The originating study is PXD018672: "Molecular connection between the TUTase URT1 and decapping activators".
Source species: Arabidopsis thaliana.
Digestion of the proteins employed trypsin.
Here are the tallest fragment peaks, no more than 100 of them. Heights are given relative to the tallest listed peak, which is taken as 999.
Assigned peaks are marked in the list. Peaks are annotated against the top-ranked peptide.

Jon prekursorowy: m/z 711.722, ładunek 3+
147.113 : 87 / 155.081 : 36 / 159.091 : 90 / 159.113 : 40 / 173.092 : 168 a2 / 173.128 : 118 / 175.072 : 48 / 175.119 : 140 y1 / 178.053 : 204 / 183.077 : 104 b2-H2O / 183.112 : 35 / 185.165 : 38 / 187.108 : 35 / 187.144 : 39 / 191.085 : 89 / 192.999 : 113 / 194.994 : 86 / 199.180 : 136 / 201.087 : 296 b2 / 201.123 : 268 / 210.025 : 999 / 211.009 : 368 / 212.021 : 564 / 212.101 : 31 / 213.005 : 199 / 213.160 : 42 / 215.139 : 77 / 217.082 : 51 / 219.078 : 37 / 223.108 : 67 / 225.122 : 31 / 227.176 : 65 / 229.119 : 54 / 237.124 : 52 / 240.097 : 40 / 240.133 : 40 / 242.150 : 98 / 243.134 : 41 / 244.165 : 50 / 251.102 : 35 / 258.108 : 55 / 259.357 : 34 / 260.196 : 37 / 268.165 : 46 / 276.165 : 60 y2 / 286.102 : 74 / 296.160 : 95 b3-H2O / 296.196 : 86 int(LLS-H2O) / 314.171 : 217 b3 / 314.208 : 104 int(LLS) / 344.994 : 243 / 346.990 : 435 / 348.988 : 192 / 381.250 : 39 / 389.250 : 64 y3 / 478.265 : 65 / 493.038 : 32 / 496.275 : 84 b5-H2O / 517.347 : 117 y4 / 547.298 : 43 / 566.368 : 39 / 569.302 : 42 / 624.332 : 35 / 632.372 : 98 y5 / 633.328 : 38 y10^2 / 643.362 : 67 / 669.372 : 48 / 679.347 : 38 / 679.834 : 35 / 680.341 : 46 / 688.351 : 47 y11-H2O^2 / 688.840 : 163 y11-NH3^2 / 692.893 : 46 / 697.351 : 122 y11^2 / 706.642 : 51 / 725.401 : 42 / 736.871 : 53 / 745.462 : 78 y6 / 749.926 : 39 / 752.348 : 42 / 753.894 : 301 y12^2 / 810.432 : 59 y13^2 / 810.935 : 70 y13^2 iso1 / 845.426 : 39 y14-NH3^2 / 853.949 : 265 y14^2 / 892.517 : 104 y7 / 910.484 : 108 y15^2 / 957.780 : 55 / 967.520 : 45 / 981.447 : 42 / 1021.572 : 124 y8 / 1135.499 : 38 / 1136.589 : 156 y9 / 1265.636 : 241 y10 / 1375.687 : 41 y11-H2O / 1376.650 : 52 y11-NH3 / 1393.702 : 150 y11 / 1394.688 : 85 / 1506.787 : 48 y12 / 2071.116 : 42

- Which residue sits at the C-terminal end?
  Arginine, written R.

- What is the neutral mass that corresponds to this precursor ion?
  2132.144 Da [(m/z − 1.00728) × 3].

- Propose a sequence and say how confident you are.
  EALLSLLQEDEFIDKITR
Estimated probability: 0.99

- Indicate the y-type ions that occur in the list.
  y1, y2, y3, y4, y5, y6, y7, y8, y9, y10, y11, y12, y13, y14 and y15.

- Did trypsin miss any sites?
  1 found, after K15.

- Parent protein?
  mRNA-decapping enzyme-like protein (At1g08370, Q9SJF3), residues 342 to 359 (other genes whose proteins hold it: 3).

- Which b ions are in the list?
  b2 and b3.